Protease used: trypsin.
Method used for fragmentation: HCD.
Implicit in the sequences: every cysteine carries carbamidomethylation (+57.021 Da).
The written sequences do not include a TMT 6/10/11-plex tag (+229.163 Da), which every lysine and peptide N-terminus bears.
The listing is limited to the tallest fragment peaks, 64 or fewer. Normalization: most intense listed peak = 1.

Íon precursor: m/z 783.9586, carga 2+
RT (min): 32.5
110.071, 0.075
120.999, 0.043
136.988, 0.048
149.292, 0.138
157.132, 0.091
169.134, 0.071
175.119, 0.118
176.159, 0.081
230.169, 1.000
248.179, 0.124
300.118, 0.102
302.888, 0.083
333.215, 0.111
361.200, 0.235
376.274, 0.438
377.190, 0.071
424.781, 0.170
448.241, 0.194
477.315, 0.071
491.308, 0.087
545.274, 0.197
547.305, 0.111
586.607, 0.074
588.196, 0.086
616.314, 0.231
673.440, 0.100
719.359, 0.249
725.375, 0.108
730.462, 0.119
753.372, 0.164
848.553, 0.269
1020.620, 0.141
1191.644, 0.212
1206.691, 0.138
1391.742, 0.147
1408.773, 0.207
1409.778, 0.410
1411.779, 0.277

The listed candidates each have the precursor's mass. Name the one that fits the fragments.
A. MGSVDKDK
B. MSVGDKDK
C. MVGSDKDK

It's B: MSVGDKDK. Totals of matched b and y ions: 6 for A, 9 for B and 6 for C.

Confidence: high, 99%
Matched peaks:
whole tag	230.169
a1	333.215
y1	376.274
b2	448.241
y2	491.308
b3	547.305
b5	719.359
y3	848.553
y5	1020.620
b7	1191.644
y7	1206.691